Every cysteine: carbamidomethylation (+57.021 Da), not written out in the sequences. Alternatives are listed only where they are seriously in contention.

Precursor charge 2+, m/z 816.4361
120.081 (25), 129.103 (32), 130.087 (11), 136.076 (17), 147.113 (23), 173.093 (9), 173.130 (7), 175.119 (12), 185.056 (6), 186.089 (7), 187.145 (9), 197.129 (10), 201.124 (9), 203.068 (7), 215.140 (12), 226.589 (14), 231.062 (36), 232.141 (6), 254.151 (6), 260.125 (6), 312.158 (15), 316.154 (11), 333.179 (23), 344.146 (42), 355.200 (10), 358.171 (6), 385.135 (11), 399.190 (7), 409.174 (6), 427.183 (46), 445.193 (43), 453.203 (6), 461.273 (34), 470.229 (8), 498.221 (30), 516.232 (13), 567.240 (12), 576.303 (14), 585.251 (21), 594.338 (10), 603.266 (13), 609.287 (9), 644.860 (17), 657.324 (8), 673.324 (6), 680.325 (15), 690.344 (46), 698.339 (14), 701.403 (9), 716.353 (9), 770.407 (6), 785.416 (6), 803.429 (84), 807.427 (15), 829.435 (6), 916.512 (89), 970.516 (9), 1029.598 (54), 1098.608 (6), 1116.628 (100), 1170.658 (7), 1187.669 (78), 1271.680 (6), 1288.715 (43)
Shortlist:
  DDLTASLILNDKGEK, probability 99%
Molecular formula: C69H118N18O27 | Theoretical neutral mass: 1630.8414 Da | Precursor error: +10.0 ppm | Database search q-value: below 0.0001 | Residues whose order the peaks leave open: G13-E14
Assigned peaks:
120.081 25 ?
129.103 32 y1-H2O
130.087 11 y1-NH3
136.076 17 ?
147.113 23 y1
173.093 9 internal-TA
173.130 7 internal-SL-CO
175.119 12 ?
185.056 6 ?
186.089 7 ?
187.145 9 internal-LT-CO
197.129 10 internal-LT-H2O
201.124 9 internal-SL
203.068 7 a2
215.140 12 internal-LT
226.589 14 ?
231.062 36 b2
232.141 6 ?
254.151 6 ?
260.125 6 internal-TAS
312.158 15 ?
316.154 11 a3
333.179 23 y3
344.146 42 b3
355.200 10 ?
358.171 6 internal-NDK
385.135 11 ?
399.190 7 ?
409.174 6 ?
427.183 46 b4-H2O
445.193 43 b4
453.203 6 ?
461.273 34 y4
470.229 8 ?
498.221 30 b5-H2O
516.232 13 b5
567.240 12 ?
576.303 14 y5
585.251 21 b6-H2O
594.338 10 y11(2+)
603.266 13 b6
609.287 9 ?
644.860 17 y12(2+)
657.324 8 ?
673.324 6 y6-NH3
680.325 15 ?
690.344 46 y6
698.339 14 b7-H2O
701.403 9 y13(2+)
716.353 9 b7
770.407 6 ?
785.416 6 y7-H2O
803.429 84 y7
807.427 15 parent-H2O(2+)
829.435 6 b8
916.512 89 y8
970.516 9 ?
1029.598 54 y9
1098.608 6 ?
1116.628 100 y10
1170.658 7 ?
1187.669 78 y11
1271.680 6 y12-NH3
1288.715 43 y12

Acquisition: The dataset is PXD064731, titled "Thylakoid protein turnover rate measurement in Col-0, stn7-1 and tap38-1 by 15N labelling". Sample origin: Arabidopsis thaliana. Conditions of this sample: strain: Col-0; genotype: wild type; treatment: 15N metabolic labelling. Proteins were proteolysed with trypsin. Instrument: Orbitrap Exploris 240 (fragmentation by HCD).